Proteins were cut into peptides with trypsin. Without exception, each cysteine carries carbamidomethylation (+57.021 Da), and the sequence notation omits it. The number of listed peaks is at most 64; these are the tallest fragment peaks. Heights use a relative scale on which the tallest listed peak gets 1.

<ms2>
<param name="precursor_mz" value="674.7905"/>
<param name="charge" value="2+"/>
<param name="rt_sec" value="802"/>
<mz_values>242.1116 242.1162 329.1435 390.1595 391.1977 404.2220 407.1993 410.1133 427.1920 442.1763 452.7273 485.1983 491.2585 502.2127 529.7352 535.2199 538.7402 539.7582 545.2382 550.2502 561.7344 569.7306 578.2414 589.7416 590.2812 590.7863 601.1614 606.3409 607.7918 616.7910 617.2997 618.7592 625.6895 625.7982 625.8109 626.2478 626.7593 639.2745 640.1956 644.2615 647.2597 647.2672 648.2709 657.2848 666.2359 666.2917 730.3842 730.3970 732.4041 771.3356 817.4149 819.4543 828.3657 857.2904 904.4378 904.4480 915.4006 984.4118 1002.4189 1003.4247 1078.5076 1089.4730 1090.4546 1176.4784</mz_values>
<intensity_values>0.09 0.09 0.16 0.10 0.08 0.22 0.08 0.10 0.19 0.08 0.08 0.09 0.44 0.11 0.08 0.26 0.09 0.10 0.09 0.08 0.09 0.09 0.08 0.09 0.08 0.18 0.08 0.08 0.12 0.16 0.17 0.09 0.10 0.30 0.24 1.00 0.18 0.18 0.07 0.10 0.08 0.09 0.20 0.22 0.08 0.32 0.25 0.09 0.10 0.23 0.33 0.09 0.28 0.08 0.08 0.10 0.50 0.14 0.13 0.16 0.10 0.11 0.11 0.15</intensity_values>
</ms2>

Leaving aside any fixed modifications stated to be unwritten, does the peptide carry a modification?
Yes. To report: phosphorylation on S8.

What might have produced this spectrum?
1. ATSSSSGS[Phospho]LSATGR (0.95)

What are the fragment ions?
404.2220 [y4+], 491.2585 [y5+], 771.3356 [y7+], 828.3657 [y8+], 915.4006 [y9+], 1002.4189 [y10+], 1089.4730 [y11+], 545.2382 [y11++], 1176.4784 [y12+], 639.2745 [y13++], 578.2414 [b7+], 730.3842 [y8-H3PO4+], 817.4149 [y9-H3PO4+], 904.4480 [y10-H3PO4+], 984.4118 [y10-H2O+], 452.7273 [y10-H3PO4++], 1078.5076 [y12-H3PO4+], 539.7582 [y12-H3PO4++], 590.2812 [y13-H3PO4++], 242.1116 [b3-H2O+], 329.1435 [b4-H2O+], 647.2597 [b8-H3PO4+], 550.2502 [a7+], 625.7982 [precursor-H3PO4++], 1003.4247 [y10+ M+1]

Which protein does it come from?
Lamin-B2 (LMNB2, Q03252), residues 417 to 430.

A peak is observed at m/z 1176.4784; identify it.
m/z 1176.4784 is y12+: the last 12 residues (SSSSGSLSATGR), charge 1+.

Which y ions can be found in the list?
y4, y5, y7, y8, y9, y10, y11, y12 and y13.

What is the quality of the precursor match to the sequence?
That is an error of -0.2 ppm, since the calculated m/z is 674.7907.